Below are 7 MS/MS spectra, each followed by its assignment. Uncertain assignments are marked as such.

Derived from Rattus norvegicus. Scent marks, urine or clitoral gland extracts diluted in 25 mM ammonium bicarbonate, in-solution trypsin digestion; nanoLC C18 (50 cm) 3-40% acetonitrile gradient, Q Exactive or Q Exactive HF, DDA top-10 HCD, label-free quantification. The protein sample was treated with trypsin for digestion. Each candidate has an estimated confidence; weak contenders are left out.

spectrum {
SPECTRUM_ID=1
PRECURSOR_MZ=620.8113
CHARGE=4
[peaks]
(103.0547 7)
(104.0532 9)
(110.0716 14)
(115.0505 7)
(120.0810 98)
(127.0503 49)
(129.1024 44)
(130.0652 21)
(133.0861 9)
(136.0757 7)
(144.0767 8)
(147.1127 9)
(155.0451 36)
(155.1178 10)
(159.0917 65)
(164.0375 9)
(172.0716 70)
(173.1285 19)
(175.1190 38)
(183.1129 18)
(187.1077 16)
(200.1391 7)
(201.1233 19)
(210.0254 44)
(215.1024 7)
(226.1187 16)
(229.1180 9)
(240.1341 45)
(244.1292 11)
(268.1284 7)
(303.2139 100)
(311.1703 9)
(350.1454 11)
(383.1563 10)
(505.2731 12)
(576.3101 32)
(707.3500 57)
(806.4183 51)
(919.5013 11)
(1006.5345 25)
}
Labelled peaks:
mz,ion
175.12,y1 +R
303.21,y2 +K
505.27,y4 +SD
576.31,y5 +A
707.35,y6 +M
806.42,y7 +V
919.50,y8 +I
1006.53,y9 +S
172.07,b2 +GN
155.05,b2-NH3
268.13,b3-NH3
383.16,b4-NH3
144.08,a2
173.13,internal-SI-CO
183.11,internal-SI-H2O
187.11,internal-DV-CO
201.12,internal-SI
215.10,internal-DV
229.12,internal-LD
244.13,internal-DK
104.05,M immonium
120.08,F immonium
159.09,W immonium
Rank 1: GNLDVDKLNGDWFSIVMASDKR
Probability: 0.90
Explained intensity: 69%
Measured neutral mass: 2479.216 Da
Residues the ladder does not order: G1-N2, L3-F13, S19-D20

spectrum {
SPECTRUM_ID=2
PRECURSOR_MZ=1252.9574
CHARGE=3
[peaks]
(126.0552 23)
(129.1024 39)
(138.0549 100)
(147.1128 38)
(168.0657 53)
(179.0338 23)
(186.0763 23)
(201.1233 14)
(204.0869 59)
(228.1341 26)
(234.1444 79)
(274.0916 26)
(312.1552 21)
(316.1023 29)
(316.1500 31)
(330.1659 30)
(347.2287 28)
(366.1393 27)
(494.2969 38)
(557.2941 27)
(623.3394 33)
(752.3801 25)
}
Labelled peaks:
mz,ion
147.11,y1 +K
234.14,y2 +S
347.23,y3 +L
494.30,y4 +F
623.34,y5 +E
752.38,y6 +E
201.12,b2 +LS
330.17,b3 +E
557.29,b5 +VQ
129.10,y1-H2O
312.16,b3-H2O
228.13,internal-VQ
316.15,internal-SEV
Rank 1: LSEVQSVITATSANTELVLETLSQM(ox)DDLEEFLSK
Probability: 0.90
Explained intensity: 54%
Measured neutral mass: 3755.850 Da
Residues the ladder does not order: L1-S2, V4-Q5, S6-L28

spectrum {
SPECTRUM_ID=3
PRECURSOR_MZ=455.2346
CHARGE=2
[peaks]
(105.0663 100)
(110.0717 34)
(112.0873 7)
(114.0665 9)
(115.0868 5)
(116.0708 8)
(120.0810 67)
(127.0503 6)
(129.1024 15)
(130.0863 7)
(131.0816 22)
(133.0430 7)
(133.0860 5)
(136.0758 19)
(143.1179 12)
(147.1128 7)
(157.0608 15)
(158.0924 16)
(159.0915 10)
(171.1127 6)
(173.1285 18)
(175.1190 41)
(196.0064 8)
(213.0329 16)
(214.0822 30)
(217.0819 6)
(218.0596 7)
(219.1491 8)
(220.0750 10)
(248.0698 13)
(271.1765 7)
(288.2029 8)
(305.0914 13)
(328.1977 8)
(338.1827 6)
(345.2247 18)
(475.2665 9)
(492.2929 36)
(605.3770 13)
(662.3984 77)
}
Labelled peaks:
mz,ion
175.12,y1 +R
288.20,y2 +L
345.22,y3 +G
492.29,y4 +F
605.38,y5 +L
662.40,y6 +G
248.07,b2 +SC(cam)
305.09,b3 +G
158.09,y1-NH3
271.18,y2-NH3
328.20,y3-NH3
475.27,y4-NH3
220.08,a2
143.12,internal-GL-CO
171.11,internal-GL
218.06,internal-C(cam)G
112.09,R-NH3 immonium
120.08,F immonium
133.04,C(cam) immonium
Rank 1: SC(cam)GLFGLR
Probability: 0.99
Explained intensity: 51%
Measured neutral mass: 908.455 Da
Residues the ladder does not order: S1-C2

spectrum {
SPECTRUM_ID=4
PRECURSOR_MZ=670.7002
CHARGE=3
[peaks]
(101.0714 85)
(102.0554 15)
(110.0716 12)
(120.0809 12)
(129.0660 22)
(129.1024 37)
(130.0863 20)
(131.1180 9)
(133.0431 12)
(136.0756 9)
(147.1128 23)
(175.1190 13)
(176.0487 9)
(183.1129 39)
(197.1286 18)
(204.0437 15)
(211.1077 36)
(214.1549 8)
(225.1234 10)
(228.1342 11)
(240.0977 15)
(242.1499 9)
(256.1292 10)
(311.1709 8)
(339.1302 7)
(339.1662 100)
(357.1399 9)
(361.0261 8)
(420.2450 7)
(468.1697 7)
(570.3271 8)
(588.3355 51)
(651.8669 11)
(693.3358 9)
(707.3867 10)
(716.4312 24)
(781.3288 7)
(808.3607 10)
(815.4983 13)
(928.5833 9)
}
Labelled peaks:
mz,ion
147.11,y1 +K
420.25,y4 +SSV
588.34,y6 +PA
716.43,y7 +K
815.50,y8 +V
928.58,y9 +L
651.87,y13++
211.11,b2 +(pyro)-QV
339.17,b3 +Q
129.10,y1-H2O
130.09,y1-NH3
570.33,y6-H2O
707.39,y14-NH3++
183.11,a2
311.17,a3
214.15,internal-QL-CO
228.13,internal-VQ
242.15,internal-QL
256.13,internal-PAS
101.07,Q immonium
102.06,E immonium
Rank 1: (pyro)-QVQLQQSGTELVKPASSVK
Probability: 0.99
Explained intensity: 71%
Taxon: Rattus norvegicus
Measured neutral mass: 2009.079 Da
Residues the ladder does not order: Q1-V2, L4-Q6, S7-E10, P14-A15, S16-V18

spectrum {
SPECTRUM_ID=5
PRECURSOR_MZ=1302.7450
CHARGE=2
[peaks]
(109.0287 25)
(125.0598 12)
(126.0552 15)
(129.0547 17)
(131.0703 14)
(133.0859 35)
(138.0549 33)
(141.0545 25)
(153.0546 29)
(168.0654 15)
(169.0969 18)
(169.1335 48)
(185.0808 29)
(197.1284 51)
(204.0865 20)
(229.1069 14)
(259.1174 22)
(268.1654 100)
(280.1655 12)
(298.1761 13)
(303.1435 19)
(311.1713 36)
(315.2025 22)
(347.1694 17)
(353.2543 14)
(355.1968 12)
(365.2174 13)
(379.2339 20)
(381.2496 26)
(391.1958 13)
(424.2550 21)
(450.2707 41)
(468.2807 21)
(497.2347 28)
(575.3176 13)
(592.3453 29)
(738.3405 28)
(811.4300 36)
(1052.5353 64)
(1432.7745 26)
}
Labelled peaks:
mz,ion
315.20,y3 +PAK
811.43,y8
1052.54,y11 +PGS
1432.77,y15
298.18,b3 +SLP
468.28,b5 +VA
280.17,b3-H2O
379.23,b4-H2O
450.27,b5-H2O
268.17,internal-PVA
311.17,internal-PVN
355.20,internal-LPGS
365.22,internal-PAPV
381.25,internal-LPVA
424.26,internal-PVNL
497.23,internal-PGLND
592.35,internal-PAPVNL
Rank 1: SLPVALPAPVNLPAVLPGSPGLNDPAK
Probability: 0.60
Measured neutral mass: 2603.475 Da

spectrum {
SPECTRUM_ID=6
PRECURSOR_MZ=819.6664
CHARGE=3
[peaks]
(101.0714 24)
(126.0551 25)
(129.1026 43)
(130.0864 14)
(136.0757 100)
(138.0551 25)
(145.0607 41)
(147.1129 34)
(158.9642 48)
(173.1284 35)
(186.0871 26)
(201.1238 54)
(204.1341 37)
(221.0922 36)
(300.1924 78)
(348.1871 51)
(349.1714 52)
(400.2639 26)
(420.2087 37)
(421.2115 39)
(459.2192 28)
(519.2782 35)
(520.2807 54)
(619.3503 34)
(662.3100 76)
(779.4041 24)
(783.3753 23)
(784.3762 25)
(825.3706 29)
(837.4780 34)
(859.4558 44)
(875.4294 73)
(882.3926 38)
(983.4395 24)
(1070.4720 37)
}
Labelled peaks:
mz,ion
147.11,y1 +K
204.13,y2 +G
348.19,y4 +GS
662.31,y7 +GEQ
825.37,y8 +Y
882.39,y9 +G
983.44,y10 +T
1070.47,y11 +S
221.09,b2 +YG
129.10,y1-H2O
130.09,y1-NH3
459.22,y5-NH3
101.07,Q immonium
136.08,Y immonium
Rank 1: YGSSSGQSSGC(cam)GSGQSTGYGEQGSGK
Probability: 0.90
Explained intensity: 41%
Taxon: Rattus norvegicus
Measured neutral mass: 2455.977 Da
Residues the ladder does not order: Y1-G2, S3-Q15, G20-Q22, G23-S24

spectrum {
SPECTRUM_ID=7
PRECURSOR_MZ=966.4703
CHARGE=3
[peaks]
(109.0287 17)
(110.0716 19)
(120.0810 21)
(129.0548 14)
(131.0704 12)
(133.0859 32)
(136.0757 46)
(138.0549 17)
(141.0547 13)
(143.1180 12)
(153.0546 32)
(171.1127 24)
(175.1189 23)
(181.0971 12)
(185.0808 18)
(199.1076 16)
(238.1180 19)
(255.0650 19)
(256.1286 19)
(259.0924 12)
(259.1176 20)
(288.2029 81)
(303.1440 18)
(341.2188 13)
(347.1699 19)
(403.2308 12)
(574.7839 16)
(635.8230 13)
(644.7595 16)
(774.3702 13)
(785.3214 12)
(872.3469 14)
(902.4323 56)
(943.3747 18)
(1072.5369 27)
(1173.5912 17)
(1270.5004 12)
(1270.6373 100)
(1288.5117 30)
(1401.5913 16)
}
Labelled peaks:
mz,ion
175.12,y1 +R
288.20,y2 +L
403.23,y3 +D
774.37,y6 +NQE
902.43,y8 +GA
1072.54,y10 +GI
1173.59,y11 +T
1270.64,y12 +P
635.82,y12++
259.09,b2 +EE
943.37,b10
1288.51,b13 +VMD
644.76,b13++
1401.59,b14 +I
1270.50,b13-H2O
143.12,internal-AV-CO
171.11,internal-AV
181.10,internal-PT-H2O
199.11,internal-PT
238.12,internal-PTG-H2O
256.13,internal-PTG
110.07,H immonium
Rank 1: EESASGSSHAVMDILLPTGIGANQEDLR
Probability: 0.90
Explained intensity: 62%
Measured neutral mass: 2896.389 Da
Residues the ladder does not order: S3-A10, V11-D13, G19-I20, G21-A22, N23-E25